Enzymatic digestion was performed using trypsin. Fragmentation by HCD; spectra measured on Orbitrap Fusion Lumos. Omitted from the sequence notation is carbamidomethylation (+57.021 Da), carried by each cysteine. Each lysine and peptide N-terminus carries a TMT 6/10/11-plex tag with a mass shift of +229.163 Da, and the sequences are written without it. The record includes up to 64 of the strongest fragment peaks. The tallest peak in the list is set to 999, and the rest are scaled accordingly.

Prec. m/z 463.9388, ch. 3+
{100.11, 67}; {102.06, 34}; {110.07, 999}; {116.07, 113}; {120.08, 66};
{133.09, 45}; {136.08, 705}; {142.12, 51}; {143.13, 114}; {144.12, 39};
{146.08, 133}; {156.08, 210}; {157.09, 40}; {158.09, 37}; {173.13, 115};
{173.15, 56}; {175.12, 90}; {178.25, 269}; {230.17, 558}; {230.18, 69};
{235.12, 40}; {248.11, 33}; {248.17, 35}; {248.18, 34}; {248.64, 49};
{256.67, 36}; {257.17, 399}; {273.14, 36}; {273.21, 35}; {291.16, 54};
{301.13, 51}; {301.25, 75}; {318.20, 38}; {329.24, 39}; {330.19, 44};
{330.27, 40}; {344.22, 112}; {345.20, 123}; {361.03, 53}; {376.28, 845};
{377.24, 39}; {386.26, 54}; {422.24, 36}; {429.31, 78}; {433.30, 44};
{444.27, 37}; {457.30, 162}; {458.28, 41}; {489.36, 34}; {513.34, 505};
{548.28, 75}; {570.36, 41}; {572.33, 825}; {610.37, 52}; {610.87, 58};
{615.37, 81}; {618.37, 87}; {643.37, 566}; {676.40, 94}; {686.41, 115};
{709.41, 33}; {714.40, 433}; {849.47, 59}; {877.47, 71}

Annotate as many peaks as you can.
110.07 immonium H, 136.08 immonium Y, 230.17 intact tag, 257.17 y2^2, 273.14 internal YH-CO, 301.13 internal YH, 330.19 y3-NH3^2, 344.22 b1, 376.28 y1, 429.31 a2, 457.30 b2, 513.34 y2, 572.33 b3, 615.37 a4, 643.37 b4, 676.40 y3, 686.41 a5, 714.40 b5, 849.47 a6, 877.47 b6

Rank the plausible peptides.
NLDAAYHK (0.99)

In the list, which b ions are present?
b1, b2, b3, b4, b5 and b6.

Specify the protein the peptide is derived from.
Protein export cytoplasm protein SecA ATPase RNA helicase (Dhaf_0510, B8FU28), residues 235 to 242.

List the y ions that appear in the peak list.
y1, y2 and y3.

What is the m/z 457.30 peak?
What appears at m/z 457.30 is b2, namely the first 2 residues (NL), charge 1+.